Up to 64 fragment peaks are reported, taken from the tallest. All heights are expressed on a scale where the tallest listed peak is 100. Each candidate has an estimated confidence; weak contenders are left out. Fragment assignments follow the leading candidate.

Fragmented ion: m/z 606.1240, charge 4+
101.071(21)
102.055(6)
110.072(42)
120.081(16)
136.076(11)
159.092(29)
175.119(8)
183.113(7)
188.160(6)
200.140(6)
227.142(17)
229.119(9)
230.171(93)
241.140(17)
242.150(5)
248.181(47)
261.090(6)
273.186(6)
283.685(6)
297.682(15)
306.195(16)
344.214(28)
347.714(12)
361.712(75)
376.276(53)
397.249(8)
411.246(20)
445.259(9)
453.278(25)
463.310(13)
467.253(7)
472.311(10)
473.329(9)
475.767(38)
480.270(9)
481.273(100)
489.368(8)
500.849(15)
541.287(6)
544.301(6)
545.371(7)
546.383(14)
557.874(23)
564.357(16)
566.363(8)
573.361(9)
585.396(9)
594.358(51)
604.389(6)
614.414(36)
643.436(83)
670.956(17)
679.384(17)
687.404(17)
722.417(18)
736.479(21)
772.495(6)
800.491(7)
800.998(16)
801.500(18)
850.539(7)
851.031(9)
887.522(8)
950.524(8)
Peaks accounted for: 376.276 y1 | 546.383 y3 | 643.436 y4 | 500.849 y5^2 | 557.874 y6^2 | 614.414 y7^2 | 670.956 y8^2 | 736.479 y9^2 | 800.998 y10^2 | 850.539 y11^2 | 344.214 b1 | 481.273 b2 | 241.140 b2^2 | 594.358 b3 | 297.682 b3^2 | 722.417 b4 | 361.712 b4^2 | 411.246 b5^2 | 950.524 b6 | 475.767 b6^2 | 541.287 b7^2 | 467.253 b6-17^2 | 453.278 a2 | 566.363 a3 | 229.119 internal VE | 242.150 internal LQ | 261.090 internal EM | 472.311 internal NK(+229.16) | 585.396 internal LNK(+229.16) | 101.071 Q immonium | 102.055 E immonium | 110.072 H immonium | 230.171 tag ion | 801.500 y10^2+i
Proposed peptide: (+229.16)-NHLQVEMILNK(+229.16)PGLK(+229.16)
Confidence: near certain, 99%
Other possibilities: none
Mods: a TMT 6/10/11-plex tag on the N-terminus, a TMT 6/10/11-plex tag on K11 and a TMT 6/10/11-plex tag on K15 | Calculated mass: 2420.4546 Da | Intensity explained: 72% | Measured neutral mass: 2420.467 Da

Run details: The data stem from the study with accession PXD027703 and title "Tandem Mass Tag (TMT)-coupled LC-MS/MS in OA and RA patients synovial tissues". The sample derives from Homo sapiens. Recorded for this sample: run type: fraction series; material: synovial tissue; mixed groups: rheumatoid arthritis pools and osteoarthritis pools; extract: high pH reversed-phase peptide fraction. Protease for the digest: trypsin. Peptides were fragmented with HCD and the spectra were recorded on Q Exactive.